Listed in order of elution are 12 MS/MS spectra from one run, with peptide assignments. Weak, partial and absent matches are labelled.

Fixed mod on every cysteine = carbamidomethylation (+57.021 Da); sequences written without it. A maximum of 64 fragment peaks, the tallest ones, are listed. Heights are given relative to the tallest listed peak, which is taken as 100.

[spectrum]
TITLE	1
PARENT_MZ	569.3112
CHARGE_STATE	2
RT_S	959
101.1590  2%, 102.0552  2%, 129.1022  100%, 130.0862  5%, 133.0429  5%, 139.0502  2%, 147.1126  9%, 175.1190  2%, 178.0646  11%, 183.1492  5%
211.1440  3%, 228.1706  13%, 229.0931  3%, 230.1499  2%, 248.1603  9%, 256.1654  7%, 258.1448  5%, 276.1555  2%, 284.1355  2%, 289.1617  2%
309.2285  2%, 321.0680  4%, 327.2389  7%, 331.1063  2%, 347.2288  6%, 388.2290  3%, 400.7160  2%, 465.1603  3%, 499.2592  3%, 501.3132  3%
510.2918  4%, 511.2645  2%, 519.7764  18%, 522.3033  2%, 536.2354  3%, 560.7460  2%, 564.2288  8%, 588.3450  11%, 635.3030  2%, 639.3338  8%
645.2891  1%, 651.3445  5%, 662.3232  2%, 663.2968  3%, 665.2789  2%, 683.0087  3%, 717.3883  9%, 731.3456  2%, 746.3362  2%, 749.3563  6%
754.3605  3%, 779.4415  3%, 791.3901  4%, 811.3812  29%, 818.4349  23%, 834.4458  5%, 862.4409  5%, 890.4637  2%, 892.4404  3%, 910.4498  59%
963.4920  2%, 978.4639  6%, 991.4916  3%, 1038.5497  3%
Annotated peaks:
* 147.1126 = y_1
* 248.1603 = y_2
* 347.2288 = y_3
* 510.2918 = y_4
* 639.3338 = y_5
* 754.3605 = y_6
* 811.3812 = y_7
* 910.4498 = y_8
* 1038.5497 = y_9
* 519.7764 = y_9++
* 228.1706 = b_2
* 327.2389 = b_3
* 791.3901 = b_7
* 890.4637 = b_8
* 129.1022 = y_1-H2O
* 130.0862 = y_1-NH3
* 230.1499 = y_2-H2O
* 892.4404 = y_8-H2O
* 511.2645 = y_9-NH3++
* 211.1440 = b_2-NH3
* 309.2285 = b_3-H2O
* 465.1603 = internal-GN[Deamidated]EY
* 102.0552 = imm. E
Likeliest peptide: VKVGN[Deamidated]EYVTK, 99%
PTMs: deamidation on N5; Theoretical neutral mass: 1136.6077 Da; Error: +0.1 ppm; Residues whose order the peaks leave open: none

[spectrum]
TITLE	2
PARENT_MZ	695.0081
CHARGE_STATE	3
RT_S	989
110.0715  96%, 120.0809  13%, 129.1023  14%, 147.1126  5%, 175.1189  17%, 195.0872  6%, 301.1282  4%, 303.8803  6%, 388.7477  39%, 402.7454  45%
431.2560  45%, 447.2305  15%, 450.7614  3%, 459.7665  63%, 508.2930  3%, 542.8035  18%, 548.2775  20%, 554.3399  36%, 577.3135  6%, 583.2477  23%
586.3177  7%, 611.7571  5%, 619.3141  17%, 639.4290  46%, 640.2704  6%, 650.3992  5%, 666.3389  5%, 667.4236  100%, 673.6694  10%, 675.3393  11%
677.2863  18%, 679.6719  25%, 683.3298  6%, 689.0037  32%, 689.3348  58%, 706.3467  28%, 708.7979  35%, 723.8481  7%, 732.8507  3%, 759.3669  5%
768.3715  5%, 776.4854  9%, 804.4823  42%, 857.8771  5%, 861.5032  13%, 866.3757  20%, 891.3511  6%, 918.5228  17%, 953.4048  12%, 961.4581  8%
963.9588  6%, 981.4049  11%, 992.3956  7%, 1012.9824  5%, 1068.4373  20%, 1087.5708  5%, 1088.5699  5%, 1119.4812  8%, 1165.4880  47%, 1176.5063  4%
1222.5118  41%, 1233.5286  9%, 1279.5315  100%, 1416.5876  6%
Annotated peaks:
* 175.1189 = y_1
* 447.2305 = y_4
* 548.2775 = y_5
* 619.3141 = y_6
* 706.3467 = y_7
* 866.3757 = y_8
* 953.4048 = y_9
* 1068.4373 = y_10
* 1165.4880 = y_11
* 583.2477 = y_11++
* 1222.5118 = y_12
* 611.7571 = y_12++
* 1279.5315 = y_13
* 640.2704 = y_13++
* 1416.5876 = y_14
* 708.7979 = y_14++
* 857.8771 = y_17++
* 963.9588 = y_19++
* 554.3399 = b_5
* 667.4236 = b_6
* 804.4823 = b_7
* 402.7454 = b_7++
* 861.5032 = b_8
* 431.2560 = b_8++
* 918.5228 = b_9
* 459.7665 = b_9++
* 508.2930 = b_10++
* 689.3348 = b_13++
* 732.8507 = b_14++
* 768.3715 = b_15++
* 120.0809 = b_2-NH3++
* 650.3992 = b_6-NH3
* 450.7614 = b_9-H2O++
* 723.8481 = b_14-H2O++
* 759.3669 = b_15-H2O++
* 639.4290 = a_6
* 776.4854 = a_7
* 689.0037 = precursor-H2O+++
* 195.0872 = internal-HG
* 110.0715 = imm. H
Likeliest peptide: RVLGQLHGGPS[Formyl]SCSATGTNR, 60% / RVLGQLHGGPSS[Formyl]CSATGTNR, 30%
The site of the modification is ambiguous.

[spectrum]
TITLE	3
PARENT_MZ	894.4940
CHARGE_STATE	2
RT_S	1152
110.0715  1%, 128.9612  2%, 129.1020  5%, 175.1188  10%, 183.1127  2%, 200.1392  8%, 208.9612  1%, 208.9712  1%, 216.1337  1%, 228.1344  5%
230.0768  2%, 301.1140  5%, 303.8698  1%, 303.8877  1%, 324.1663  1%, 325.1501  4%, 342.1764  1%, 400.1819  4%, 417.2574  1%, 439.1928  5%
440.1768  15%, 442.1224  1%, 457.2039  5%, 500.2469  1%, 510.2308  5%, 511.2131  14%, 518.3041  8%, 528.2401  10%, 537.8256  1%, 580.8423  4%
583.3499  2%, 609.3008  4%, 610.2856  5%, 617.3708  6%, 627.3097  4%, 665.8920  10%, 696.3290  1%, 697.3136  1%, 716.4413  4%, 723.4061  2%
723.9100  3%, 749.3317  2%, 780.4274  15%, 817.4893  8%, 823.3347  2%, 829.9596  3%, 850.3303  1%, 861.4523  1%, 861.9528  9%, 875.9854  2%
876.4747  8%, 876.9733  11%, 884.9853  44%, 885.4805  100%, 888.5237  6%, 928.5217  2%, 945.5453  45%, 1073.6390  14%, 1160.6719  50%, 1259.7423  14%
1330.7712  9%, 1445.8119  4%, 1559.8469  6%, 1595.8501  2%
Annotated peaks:
* 175.1188 = y_1
* 417.2574 = y_4
* 518.3041 = y_5
* 617.3708 = y_6
* 716.4413 = y_7
* 817.4893 = y_8
* 888.5237 = y_9
* 945.5453 = y_10
* 1073.6390 = y_11
* 1160.6719 = y_12
* 580.8423 = y_12++
* 1259.7423 = y_13
* 1330.7712 = y_14
* 665.8920 = y_14++
* 1445.8119 = y_15
* 723.4061 = y_15++
* 1559.8469 = y_16
* 780.4274 = y_16++
* 829.9596 = y_17++
* 228.1344 = b_2
* 342.1764 = b_3
* 457.2039 = b_4
* 528.2401 = b_5
* 627.3097 = b_6
* 928.5217 = y_10-NH3
* 324.1663 = b_3-H2O
* 325.1501 = b_3-NH3
* 439.1928 = b_4-H2O
* 440.1768 = b_4-NH3
* 510.2308 = b_5-H2O
* 511.2131 = b_5-NH3
* 609.3008 = b_6-H2O
* 610.2856 = b_6-NH3
* 696.3290 = b_7-H2O
* 697.3136 = b_7-NH3
* 1595.8501 = b_17-NH3
* 200.1392 = a_2
* 500.2469 = a_5
* 884.9853 = precursor-H2O++
* 885.4805 = precursor-NH3++
* 216.1337 = internal-SK
* 230.0768 = internal-ND
* 301.1140 = internal-NDA
* 400.1819 = internal-VNDA
* 723.9100 = y_15++ iso1
Likeliest peptide: QVNDAVSKGATVVTGGKR picked at isotope +1, 99%
PTMs: none; Theoretical neutral mass: 1785.9697 Da; Residues whose order the peaks leave open: G15-K17

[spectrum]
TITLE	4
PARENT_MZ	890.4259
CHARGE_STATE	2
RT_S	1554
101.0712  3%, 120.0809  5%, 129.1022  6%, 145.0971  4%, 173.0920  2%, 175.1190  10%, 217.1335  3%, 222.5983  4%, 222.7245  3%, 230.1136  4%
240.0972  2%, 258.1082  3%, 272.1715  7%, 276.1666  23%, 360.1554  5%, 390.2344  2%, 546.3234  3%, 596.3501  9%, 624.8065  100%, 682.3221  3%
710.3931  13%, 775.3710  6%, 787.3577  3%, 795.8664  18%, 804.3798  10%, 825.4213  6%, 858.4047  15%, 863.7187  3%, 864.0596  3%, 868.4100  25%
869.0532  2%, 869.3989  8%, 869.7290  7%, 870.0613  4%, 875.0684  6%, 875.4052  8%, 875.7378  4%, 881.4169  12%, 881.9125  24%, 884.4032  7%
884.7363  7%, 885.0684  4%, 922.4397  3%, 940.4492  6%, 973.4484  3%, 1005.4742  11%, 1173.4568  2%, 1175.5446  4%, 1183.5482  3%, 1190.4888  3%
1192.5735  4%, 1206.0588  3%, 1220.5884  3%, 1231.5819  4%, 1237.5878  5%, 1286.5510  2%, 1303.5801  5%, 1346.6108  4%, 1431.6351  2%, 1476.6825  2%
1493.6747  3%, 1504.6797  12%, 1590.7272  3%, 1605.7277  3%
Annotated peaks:
* 175.1190 = y_1
* 276.1666 = y_2
* 858.4047 = y_7
* 1005.4742 = y_8
* 624.8065 = y_10++
* 682.3221 = y_11++
* 804.3798 = y_13++
* 173.0920 = b_2
* 775.3710 = b_7
* 922.4397 = b_8
* 1504.6797 = b_13
* 1605.7277 = b_14
* 1231.5819 = y_10-NH3
* 1346.6108 = y_11-NH3
* 1493.6747 = y_12-NH3
* 1590.7272 = y_13-NH3
* 795.8664 = y_13-NH3++
* 145.0971 = a_2
* 1476.6825 = a_13
* 881.4169 = precursor-H2O++
* 881.9125 = precursor-NH3++
* 360.1554 = internal-PFD
* 101.0712 = imm. Q
* 120.0809 = imm. F
Likeliest peptide: TAPFDSRFPNQNQ[Deamidated]TR, 60% / TAPFDSRFPNQ[Deamidated]NQTR, 25% / TAPFDSRFPN[Deamidated]QNQTR, 10%
The site of the modification is ambiguous.

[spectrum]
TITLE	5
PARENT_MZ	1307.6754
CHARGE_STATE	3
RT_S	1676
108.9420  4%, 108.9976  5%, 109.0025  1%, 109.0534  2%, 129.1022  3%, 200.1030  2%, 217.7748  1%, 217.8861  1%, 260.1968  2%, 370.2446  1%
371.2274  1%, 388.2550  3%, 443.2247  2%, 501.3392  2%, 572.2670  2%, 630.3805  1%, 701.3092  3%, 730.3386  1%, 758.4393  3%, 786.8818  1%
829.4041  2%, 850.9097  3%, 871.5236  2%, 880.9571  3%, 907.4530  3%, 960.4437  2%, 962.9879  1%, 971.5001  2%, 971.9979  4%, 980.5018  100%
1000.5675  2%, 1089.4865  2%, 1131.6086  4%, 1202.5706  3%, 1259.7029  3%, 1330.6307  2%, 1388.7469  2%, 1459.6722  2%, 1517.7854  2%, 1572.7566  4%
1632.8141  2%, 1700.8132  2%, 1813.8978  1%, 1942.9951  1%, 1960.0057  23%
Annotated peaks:
* 388.2550 = y_3
* 501.3392 = y_4
* 129.1022 = y_1-H2O
* 370.2446 = y_3-H2O
* 371.2274 = y_3-NH3
Likeliest peptide: M[Oxidation]SEFRIHHDVNELLSLLRVHGGDGAEVYIDLLQK picked at isotope +1, 35% / none of these, 65%

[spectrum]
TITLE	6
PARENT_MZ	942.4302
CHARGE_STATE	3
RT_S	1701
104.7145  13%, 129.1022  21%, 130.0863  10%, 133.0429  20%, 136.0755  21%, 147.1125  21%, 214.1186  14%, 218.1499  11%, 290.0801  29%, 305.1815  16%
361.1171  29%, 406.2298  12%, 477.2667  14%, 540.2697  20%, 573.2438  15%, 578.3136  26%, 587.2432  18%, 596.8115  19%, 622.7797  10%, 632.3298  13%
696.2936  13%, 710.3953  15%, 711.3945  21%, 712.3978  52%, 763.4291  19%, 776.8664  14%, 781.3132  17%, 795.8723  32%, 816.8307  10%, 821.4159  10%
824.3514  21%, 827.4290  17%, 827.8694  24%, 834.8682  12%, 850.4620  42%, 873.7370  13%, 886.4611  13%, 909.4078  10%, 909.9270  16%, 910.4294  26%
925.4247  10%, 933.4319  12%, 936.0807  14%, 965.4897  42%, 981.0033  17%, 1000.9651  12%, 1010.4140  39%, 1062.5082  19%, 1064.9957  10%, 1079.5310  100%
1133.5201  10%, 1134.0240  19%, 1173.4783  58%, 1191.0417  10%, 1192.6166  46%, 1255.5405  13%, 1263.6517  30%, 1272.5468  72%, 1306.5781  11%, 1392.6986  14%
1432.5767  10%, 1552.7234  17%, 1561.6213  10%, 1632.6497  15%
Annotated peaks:
* 147.1125 = y_1
* 218.1499 = y_2
* 305.1815 = y_3
* 406.2298 = y_4
* 477.2667 = y_5
* 578.3136 = y_6
* 763.4291 = y_8
* 850.4620 = y_9
* 965.4897 = y_10
* 1079.5310 = y_11
* 540.2697 = y_11++
* 1192.6166 = y_12
* 596.8115 = y_12++
* 1263.6517 = y_13
* 632.3298 = y_13++
* 1392.6986 = y_14
* 1552.7234 = y_15
* 776.8664 = y_15++
* 1000.9651 = y_19++
* 1064.9957 = y_20++
* 1133.5201 = y_21++
* 1191.0417 = y_22++
* 214.1186 = b_2
* 696.2936 = b_6
* 824.3514 = b_7
* 1010.4140 = b_9
* 1173.4783 = b_10
* 587.2432 = b_10++
* 1272.5468 = b_11
* 1432.5767 = b_12
* 1561.6213 = b_13
* 781.3132 = b_13++
* 1632.6497 = b_14
* 816.8307 = b_14++
* 129.1022 = y_1-H2O
* 130.0863 = y_1-NH3
* 1062.5082 = y_11-NH3
* 936.0807 = precursor-H2O+++
* 290.0801 = internal-CE
* 361.1171 = internal-CEA
* 133.0429 = imm. C(cam)
* 136.0755 = imm. Y
* 1134.0240 = y_21++ iso1
Likeliest peptide: VNTEDHQGEYVCEALNDSGKTATSAK picked at isotope +1, 99%
PTMs: only the fixed ones; Theoretical neutral mass: 2823.2617 Da; Residues whose order the peaks leave open: V1-N2, T3-E4, G8-E9, G19-K20

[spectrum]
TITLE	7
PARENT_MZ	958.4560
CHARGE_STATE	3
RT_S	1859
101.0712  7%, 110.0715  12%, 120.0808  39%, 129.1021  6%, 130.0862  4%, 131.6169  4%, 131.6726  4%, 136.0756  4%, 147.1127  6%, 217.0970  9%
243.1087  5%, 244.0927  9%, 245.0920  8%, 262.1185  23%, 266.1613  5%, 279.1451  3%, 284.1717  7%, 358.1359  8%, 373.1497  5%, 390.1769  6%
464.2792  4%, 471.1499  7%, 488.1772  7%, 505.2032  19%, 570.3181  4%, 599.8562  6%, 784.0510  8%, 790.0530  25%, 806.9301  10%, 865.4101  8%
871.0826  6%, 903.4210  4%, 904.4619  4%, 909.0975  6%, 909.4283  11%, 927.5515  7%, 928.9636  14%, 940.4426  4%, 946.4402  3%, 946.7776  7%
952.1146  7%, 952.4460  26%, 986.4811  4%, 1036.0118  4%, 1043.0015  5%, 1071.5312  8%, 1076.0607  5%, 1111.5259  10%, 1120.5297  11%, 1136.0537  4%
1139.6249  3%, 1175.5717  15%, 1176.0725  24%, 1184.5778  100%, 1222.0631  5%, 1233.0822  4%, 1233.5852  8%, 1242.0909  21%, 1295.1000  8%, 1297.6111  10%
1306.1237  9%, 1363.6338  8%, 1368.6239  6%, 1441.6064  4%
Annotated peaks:
* 147.1127 = y_1
* 284.1717 = y_2
* 927.5515 = y_7
* 464.2792 = y_7++
* 1139.6249 = y_9
* 570.3181 = y_9++
* 806.9301 = y_13++
* 928.9636 = y_15++
* 986.4811 = y_16++
* 1036.0118 = y_17++
* 1071.5312 = y_18++
* 1136.0537 = y_19++
* 1184.5778 = y_20++
* 1242.0909 = y_21++
* 1306.1237 = y_22++
* 871.0826 = y_22+++
* 909.0975 = y_23+++
* 262.1185 = b_2
* 390.1769 = b_3
* 505.2032 = b_4
* 1295.1000 = b_22++
* 1363.6338 = b_23++
* 129.1021 = y_1-H2O
* 130.0862 = y_1-NH3
* 266.1613 = y_2-H2O
* 1175.5717 = y_20-H2O++
* 1176.0725 = y_20-NH3++
* 1233.0822 = y_21-H2O++
* 1233.5852 = y_21-NH3++
* 1297.6111 = y_22-NH3++
* 245.0920 = b_2-NH3
* 373.1497 = b_3-NH3
* 488.1772 = b_4-NH3
* 952.1146 = precursor-H2O+++
* 952.4460 = precursor-NH3+++
* 243.1087 = internal-NQ
* 244.0927 = internal-QD
* 358.1359 = internal-NQD
* 101.0712 = imm. Q
* 110.0715 = imm. H
* 120.0808 = imm. F
* 909.4283 = y_23+++ iso1
Likeliest peptide: FNQDPEAVDEDRSTEPDRLQVFHK picked at isotope +1, 99%
PTMs: none; Theoretical neutral mass: 2871.3424 Da; Residues whose order the peaks leave open: E10-D11, R12-E15, P16-D17, R18-F22

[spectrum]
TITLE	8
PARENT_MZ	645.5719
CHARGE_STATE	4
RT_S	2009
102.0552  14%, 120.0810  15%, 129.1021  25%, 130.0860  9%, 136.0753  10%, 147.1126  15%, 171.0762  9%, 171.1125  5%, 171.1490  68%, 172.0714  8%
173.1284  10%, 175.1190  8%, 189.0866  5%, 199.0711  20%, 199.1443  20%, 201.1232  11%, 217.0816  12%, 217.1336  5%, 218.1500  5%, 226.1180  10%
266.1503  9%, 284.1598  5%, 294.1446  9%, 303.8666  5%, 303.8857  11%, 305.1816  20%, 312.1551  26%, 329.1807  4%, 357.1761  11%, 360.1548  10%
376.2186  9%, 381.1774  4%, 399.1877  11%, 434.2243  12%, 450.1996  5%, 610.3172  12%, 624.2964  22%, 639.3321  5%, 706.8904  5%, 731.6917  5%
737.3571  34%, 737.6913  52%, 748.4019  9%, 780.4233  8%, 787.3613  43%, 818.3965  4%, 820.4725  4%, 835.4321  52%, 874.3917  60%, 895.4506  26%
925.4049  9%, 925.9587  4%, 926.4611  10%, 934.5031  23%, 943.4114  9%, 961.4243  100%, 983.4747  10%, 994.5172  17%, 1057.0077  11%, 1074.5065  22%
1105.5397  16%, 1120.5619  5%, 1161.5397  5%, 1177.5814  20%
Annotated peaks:
* 147.1126 = y_1
* 780.4233 = y_6
* 895.4506 = y_7
* 994.5172 = y_8
* 610.3172 = y_10++
* 818.3965 = y_14++
* 925.9587 = y_16++
* 983.4747 = y_17++
* 1057.0077 = y_18++
* 1105.5397 = y_19++
* 737.3571 = y_19+++
* 199.1443 = b_2
* 129.1021 = y_1-H2O
* 130.0860 = y_1-NH3
* 171.1490 = a_2
* 360.1548 = internal-PFD
* 102.0552 = imm. E
* 120.0810 = imm. F
* 737.6913 = y_19+++ iso1
Likeliest peptide: VVGNPFDSKTEQ[Deamidated]GPQVDETQFKK, 80% / VVGNPFDSKTEQGPQ[Deamidated]VDETQFKK, 5%
The site of the modification is ambiguous.

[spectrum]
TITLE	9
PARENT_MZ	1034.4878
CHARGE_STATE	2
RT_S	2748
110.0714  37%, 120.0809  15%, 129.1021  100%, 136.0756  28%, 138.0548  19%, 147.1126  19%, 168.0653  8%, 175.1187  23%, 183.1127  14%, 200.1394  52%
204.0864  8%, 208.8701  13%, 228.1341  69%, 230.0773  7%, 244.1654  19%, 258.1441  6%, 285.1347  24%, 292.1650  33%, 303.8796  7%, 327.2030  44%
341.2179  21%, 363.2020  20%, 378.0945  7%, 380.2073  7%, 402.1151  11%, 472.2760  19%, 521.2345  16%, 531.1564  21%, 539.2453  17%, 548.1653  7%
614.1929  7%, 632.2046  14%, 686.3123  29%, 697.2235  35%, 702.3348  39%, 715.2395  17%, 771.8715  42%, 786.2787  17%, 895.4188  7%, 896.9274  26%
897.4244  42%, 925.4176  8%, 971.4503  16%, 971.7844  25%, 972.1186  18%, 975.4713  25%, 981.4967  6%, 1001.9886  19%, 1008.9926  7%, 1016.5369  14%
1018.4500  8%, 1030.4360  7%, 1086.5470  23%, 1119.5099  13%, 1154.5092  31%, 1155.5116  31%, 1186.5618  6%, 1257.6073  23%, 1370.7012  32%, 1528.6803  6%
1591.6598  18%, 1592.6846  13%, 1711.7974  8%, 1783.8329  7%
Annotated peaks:
* 147.1126 = y_1
* 1030.4360 = y_8
* 1783.8329 = y_15
* 285.1347 = b_2
* 129.1021 = y_1-H2O
* 200.1394 = y_2-H2O
* 363.2020 = y_3-H2O
* 380.2073 = b_3-H2O
* 110.0714 = imm. H
* 120.0809 = imm. F
* 136.0756 = imm. Y
Likeliest peptide: HFIEQGINVCLCQ[Deamidated]SYAK, 35% / none of these, 65%

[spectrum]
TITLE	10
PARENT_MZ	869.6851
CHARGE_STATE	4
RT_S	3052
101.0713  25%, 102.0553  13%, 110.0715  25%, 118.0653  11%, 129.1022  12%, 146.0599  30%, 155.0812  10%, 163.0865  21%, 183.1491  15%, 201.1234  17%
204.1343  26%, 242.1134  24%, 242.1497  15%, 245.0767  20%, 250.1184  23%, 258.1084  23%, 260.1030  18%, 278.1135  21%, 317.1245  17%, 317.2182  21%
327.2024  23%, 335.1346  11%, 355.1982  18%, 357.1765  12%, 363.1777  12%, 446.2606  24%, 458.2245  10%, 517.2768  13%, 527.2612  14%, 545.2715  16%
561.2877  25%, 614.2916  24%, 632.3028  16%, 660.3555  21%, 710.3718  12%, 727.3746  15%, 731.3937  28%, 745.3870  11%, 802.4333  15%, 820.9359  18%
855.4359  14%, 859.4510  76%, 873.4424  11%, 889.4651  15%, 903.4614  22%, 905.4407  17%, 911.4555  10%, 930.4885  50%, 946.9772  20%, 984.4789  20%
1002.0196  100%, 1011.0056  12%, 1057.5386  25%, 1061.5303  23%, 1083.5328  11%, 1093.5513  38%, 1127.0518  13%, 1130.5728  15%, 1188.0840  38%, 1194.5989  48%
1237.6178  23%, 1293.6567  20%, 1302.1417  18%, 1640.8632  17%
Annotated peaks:
* 204.1343 = y_2
* 317.2182 = y_3
* 446.2606 = y_4
* 561.2877 = y_5
* 660.3555 = y_6
* 731.3937 = y_7
* 802.4333 = y_8
* 859.4510 = y_9
* 930.4885 = y_10
* 1093.5513 = y_11
* 1194.5989 = y_12
* 1293.6567 = y_13
* 1640.8632 = y_16
* 820.9359 = y_16++
* 889.4651 = y_17++
* 1002.0196 = y_19++
* 1130.5728 = y_21++
* 1188.0840 = y_22++
* 1237.6178 = y_23++
* 1302.1417 = y_24++
* 278.1135 = b_2
* 335.1346 = b_3
* 545.2715 = b_5
* 632.3028 = b_6
* 745.3870 = b_7
* 873.4424 = b_8
* 129.1022 = y_1-H2O
* 1057.5386 = y_20-NH3++
* 260.1030 = b_2-H2O
* 317.1245 = b_3-H2O
* 527.2612 = b_5-H2O
* 614.2916 = b_6-H2O
* 727.3746 = b_7-H2O
* 855.4359 = b_8-H2O
* 984.4789 = b_9-H2O
* 163.0865 = a_1
* 250.1184 = a_2
* 517.2768 = a_5
* 155.0812 = internal-GP
* 201.1234 = internal-LS
* 242.1134 = internal-SGP
* 242.1497 = internal-LQ
* 245.0767 = internal-DE
* 258.1084 = internal-QE
* 355.1982 = internal-SGPL
* 357.1765 = internal-QEV
* 363.1777 = internal-PQH
* 458.2245 = internal-SLQE
* 710.3718 = internal-PQHPLH
* 101.0713 = imm. Q
* 102.0553 = imm. E
* 110.0715 = imm. H
Likeliest peptide: W[Trp->Kynurenin]SGPLSLQEVDEQPQHPLHVTYAGAAVDELGK, 85% / none of these, 15%
PTMs: oxidation to kynurenine on W1; Theoretical neutral mass: 3474.7056 Da; Error: +1.6 ppm; Residues whose order the peaks leave open: W1-S2, P4-L5, E12-Q13, P14-Q15, P17-H19, G31-K32

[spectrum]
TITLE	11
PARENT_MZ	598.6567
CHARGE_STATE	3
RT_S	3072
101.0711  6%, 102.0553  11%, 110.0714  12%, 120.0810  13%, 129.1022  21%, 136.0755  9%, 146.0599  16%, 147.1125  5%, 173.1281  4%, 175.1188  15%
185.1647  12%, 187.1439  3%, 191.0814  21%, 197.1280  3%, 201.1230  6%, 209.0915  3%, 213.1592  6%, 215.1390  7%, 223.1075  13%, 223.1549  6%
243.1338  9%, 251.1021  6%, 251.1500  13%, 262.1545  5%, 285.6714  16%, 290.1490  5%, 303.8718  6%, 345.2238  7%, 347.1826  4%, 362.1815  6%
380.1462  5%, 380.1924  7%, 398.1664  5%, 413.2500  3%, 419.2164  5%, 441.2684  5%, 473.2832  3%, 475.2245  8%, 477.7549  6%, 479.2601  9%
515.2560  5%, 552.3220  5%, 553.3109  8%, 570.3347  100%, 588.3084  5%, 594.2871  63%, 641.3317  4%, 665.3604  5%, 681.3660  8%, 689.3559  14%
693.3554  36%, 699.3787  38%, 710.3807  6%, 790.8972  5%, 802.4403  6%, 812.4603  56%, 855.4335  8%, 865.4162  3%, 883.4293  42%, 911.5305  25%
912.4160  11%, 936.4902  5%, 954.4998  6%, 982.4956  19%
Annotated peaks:
* 175.1188 = y_1
* 345.2238 = y_3
* 473.2832 = y_4
* 570.3347 = y_5
* 285.6714 = y_5++
* 699.3787 = y_6
* 812.4603 = y_7
* 911.5305 = y_8
* 251.1500 = b_2
* 380.1924 = b_3
* 479.2601 = b_4
* 594.2871 = b_5
* 693.3554 = b_6
* 347.1826 = b_6++
* 883.4293 = b_7
* 982.4956 = b_8
* 553.3109 = y_5-NH3
* 681.3660 = y_6-H2O
* 362.1815 = b_3-H2O
* 865.4162 = b_7-H2O
* 223.1549 = a_2
* 665.3604 = a_6
* 855.4335 = a_7
* 954.4998 = a_8
* 185.1647 = internal-VI-CO
* 213.1592 = internal-VI
* 215.1390 = internal-LE-CO
* 243.1338 = internal-LE
* 262.1545 = internal-VW[Trp->Kynurenin]-CO
* 290.1490 = internal-VW[Trp->Kynurenin]
* 101.0711 = imm. Q
* 102.0553 = imm. E
* 110.0714 = imm. H
Likeliest peptide: HLEVDVW[Trp->Kynurenin]VIEPQGLR, 90%
PTMs: oxidation to kynurenine on W7; Theoretical neutral mass: 1792.9472 Da; Error: +0.6 ppm; Residues whose order the peaks leave open: H1-L2, G13-L14

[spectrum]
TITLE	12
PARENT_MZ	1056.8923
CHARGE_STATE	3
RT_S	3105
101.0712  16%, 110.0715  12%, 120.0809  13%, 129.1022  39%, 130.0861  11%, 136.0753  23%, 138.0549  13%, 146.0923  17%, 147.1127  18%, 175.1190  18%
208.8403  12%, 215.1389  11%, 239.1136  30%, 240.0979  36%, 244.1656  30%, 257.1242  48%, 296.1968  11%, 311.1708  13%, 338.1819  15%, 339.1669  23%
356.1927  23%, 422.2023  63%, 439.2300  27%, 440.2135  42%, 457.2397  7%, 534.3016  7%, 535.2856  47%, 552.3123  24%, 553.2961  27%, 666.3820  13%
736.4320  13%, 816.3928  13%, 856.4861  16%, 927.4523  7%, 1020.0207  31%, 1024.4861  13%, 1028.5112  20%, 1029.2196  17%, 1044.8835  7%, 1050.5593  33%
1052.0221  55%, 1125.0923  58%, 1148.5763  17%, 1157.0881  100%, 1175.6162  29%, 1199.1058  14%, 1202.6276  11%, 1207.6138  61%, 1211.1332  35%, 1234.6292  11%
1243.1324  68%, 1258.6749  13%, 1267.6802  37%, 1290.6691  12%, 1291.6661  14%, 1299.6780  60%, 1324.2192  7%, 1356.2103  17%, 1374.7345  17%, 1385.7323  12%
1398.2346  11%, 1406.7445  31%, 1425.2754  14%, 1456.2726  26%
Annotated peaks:
* 147.1127 = y_1
* 1385.7323 = y_11
* 1052.0221 = y_17++
* 1157.0881 = y_19++
* 1207.6138 = y_20++
* 1243.1324 = y_21++
* 1299.6780 = y_22++
* 1356.2103 = y_23++
* 1406.7445 = y_24++
* 1456.2726 = y_25++
* 257.1242 = b_2
* 356.1927 = b_3
* 457.2397 = b_4
* 129.1022 = y_1-H2O
* 130.0861 = y_1-NH3
* 1020.0207 = y_17-CH4SO++
* 1125.0923 = y_19-CH4SO++
* 1148.5763 = y_19-NH3++
* 1175.6162 = y_20-CH4SO++
* 1199.1058 = y_20-NH3++
* 1211.1332 = y_21-CH4SO++
* 1234.6292 = y_21-NH3++
* 1267.6802 = y_22-CH4SO++
* 1290.6691 = y_22-H2O++
* 1324.2192 = y_23-CH4SO++
* 1374.7345 = y_24-CH4SO++
* 1398.2346 = y_24-NH3++
* 239.1136 = b_2-H2O
* 240.0979 = b_2-NH3
* 338.1819 = b_3-H2O
* 339.1669 = b_3-NH3
* 439.2300 = b_4-H2O
* 440.2135 = b_4-NH3
* 552.3123 = b_5-H2O
* 553.2961 = b_5-NH3
* 666.3820 = b_6-NH3
* 736.4320 = b_7-H2O
* 101.0712 = a_1
* 1050.5593 = precursor-H2O+++
* 215.1389 = internal-TI
Likeliest peptide: QQVTILATPLPEESM[Oxidation]KQELQNLRDEIK picked at isotope +1, 85% / none of these, 15%
PTMs: oxidation on M15; Theoretical neutral mass: 3166.6544 Da; Residues whose order the peaks leave open: P9-L10, P11-K16, Q17-I26

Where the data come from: Source species: Homo sapiens. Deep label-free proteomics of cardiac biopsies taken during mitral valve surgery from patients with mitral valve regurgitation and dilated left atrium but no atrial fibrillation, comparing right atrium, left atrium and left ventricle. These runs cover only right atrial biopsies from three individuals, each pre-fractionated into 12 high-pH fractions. Sample details: material: right atrium biopsy; clinical group: mitral valve regurgitation; fraction: 8. Digestion: trypsin. Peptides were fragmented with HCD and the spectra were recorded on Q Exactive.